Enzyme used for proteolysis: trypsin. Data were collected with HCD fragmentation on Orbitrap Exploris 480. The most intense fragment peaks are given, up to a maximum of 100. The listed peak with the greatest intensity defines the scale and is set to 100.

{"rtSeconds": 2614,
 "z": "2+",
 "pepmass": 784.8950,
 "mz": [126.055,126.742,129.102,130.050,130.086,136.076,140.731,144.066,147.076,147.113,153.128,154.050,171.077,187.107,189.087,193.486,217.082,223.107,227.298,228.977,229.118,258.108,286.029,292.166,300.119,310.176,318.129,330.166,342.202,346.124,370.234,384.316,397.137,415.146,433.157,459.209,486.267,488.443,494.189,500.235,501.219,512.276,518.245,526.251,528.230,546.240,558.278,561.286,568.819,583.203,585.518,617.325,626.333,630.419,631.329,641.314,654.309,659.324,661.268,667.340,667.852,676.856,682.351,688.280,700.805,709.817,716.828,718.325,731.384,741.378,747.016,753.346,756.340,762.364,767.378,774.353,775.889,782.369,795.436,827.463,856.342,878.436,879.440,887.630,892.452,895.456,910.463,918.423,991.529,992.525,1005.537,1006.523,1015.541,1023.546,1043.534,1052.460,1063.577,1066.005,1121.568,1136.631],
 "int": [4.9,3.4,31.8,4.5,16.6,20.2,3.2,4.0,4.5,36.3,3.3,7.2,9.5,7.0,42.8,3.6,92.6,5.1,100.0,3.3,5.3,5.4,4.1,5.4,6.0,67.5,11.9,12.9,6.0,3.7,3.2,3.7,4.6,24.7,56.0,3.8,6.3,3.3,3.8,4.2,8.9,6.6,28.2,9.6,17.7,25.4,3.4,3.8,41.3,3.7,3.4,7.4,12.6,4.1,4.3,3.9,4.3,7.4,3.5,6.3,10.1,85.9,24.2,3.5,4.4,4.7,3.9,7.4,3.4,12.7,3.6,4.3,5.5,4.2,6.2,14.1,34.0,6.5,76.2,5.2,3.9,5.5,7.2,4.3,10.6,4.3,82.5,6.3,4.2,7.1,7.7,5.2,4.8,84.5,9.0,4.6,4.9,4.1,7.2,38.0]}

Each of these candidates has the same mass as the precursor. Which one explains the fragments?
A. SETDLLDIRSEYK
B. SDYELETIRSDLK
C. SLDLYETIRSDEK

Option A: SETDLLDIRSEYK.

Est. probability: 99%
Identified fragments: 129.102 is y1-H2O; 130.086 is y1-NH3; 136.076 is immonium Y; 147.113 is y1; 189.087 is a2; 217.082 is b2; 229.118 is internal-DL; 292.166 is y2-H2O; 300.119 is b3-H2O; 310.176 is y2; 318.129 is b3; 330.166 is internal-TDL; 342.202 is internal-DLL; 346.124 is internal-ETD; 415.146 is b4-H2O; 433.157 is b4; 459.209 is internal-ETDL; 486.267 is internal-IRSE; 512.276 is y8++; 518.245 is a5; 526.251 is y4; 528.230 is b5-H2O; 546.240 is b5; 568.819 is y9++; 617.325 is y10-H2O++; 626.333 is y10++; 631.329 is a6; 641.314 is b6-H2O; 659.324 is b6; 667.852 is y11-H2O++; 676.856 is y11++; 682.351 is y5; 741.378 is y12++; 756.340 is b7-H2O; 774.353 is b7; 775.889 is precursor-H2O++; 795.436 is y6; 892.452 is y7-H2O; 910.463 is y7; 1005.537 is y8-H2O; 1006.523 is y8-NH3; 1015.541 is a9; 1023.546 is y8; 1043.534 is b9; 1136.631 is y9